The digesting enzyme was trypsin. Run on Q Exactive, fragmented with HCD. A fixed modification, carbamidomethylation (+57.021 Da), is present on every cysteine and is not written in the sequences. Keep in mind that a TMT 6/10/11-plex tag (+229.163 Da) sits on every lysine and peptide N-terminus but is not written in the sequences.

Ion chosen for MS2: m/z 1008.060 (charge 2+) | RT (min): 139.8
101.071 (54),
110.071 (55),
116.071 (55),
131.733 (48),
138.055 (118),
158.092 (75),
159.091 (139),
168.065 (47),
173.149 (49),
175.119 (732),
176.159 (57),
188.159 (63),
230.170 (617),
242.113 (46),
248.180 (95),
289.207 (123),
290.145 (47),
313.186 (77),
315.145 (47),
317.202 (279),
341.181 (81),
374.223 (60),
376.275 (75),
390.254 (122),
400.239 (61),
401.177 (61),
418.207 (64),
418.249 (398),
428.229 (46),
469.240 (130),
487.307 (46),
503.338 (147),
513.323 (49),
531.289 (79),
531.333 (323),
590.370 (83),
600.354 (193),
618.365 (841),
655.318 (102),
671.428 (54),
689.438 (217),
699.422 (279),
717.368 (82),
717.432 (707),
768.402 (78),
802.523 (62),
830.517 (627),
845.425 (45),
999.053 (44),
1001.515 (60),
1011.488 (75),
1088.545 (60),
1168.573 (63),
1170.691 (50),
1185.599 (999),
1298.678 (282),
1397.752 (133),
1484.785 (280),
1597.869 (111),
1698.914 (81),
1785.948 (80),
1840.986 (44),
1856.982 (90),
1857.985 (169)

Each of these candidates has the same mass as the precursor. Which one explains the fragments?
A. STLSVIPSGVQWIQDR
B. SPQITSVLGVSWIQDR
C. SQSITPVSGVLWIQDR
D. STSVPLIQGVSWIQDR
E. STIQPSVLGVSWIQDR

Best fit: A

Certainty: confident, 99%
What each peak is: y1 (175.119); y2 (290.145); y3 (418.207); y4 (531.289); y5 (717.368); y6 (845.425); y8 (1001.515); y9 (1088.545); y10 (1185.599); y11 (1298.678); y12 (1397.752); y13 (1484.785); y14 (1597.869); y15 (1698.914); b1 (317.202); b2 (418.249); b3 (531.333); b4 (618.365); b5 (717.432); b6 (830.517); b10 (1170.691); b15 (1840.986); y1-NH3 (158.092); y3-NH3 (401.177); y10-NH3 (1168.573); b2-H2O (400.239); b3-H2O (513.323); b4-H2O (600.354); b5-H2O (699.422); a1 (289.207); a2 (390.254); a3 (503.338); a4 (590.370); a5 (689.438); a6 (802.523); p-H2O²⁺ (999.053); PSG internal (242.113); QW internal (315.145); PSGV internal (341.181); QWI internal (428.229); PSGVQ internal (469.240); PSGVQW internal (655.318); immonium Q (101.071); immonium W (159.091); whole tag (230.170)